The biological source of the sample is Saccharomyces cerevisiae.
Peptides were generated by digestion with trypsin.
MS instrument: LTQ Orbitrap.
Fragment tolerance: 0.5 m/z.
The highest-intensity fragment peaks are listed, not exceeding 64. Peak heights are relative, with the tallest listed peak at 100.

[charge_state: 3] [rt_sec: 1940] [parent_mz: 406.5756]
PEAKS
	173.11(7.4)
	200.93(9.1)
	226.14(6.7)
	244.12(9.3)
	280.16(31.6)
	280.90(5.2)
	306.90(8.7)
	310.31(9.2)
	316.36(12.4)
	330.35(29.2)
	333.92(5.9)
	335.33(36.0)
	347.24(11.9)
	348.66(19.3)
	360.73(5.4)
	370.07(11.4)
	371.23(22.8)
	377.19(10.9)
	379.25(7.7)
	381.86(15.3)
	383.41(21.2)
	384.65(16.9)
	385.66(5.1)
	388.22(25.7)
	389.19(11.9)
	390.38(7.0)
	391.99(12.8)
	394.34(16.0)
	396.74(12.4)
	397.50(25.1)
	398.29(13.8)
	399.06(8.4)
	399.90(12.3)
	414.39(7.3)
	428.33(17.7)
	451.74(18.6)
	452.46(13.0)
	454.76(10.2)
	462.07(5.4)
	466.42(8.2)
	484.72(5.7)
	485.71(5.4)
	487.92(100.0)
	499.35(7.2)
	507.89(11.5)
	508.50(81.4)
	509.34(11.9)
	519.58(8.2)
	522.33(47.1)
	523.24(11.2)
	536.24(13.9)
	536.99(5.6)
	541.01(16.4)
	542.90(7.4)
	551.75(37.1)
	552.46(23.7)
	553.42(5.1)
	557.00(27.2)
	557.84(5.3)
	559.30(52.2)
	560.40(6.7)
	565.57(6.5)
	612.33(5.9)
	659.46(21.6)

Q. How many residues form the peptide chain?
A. The peptide is 11 residues long.

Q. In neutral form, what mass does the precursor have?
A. Taking the proton mass 1.00728 off the m/z and then multiplying by 3 gives 1216.705 Da.

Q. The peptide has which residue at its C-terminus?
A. Lysine [K].

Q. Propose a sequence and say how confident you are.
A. HGDIVHPVLPK[Label:13C(6)] [near certain]

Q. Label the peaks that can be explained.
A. y5(2+) at 280.16 | b3 at 310.31 | b6(2+) at 330.35 | b8(2+) at 428.33 | y8(2+) at 454.76 | b9(2+) at 484.72 | b5 at 522.33 | b5 13C at 523.24 | y10(2+) at 541.01 | y5 at 559.30 | y5 13C at 560.40 | b6 at 659.46

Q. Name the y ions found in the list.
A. y5, y8 and y10.

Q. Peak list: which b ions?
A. b3, b5, b6, b8 and b9.

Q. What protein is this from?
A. Inheritance of peroxisomes protein 1 (INP1, Q03694), residues 193 to 203.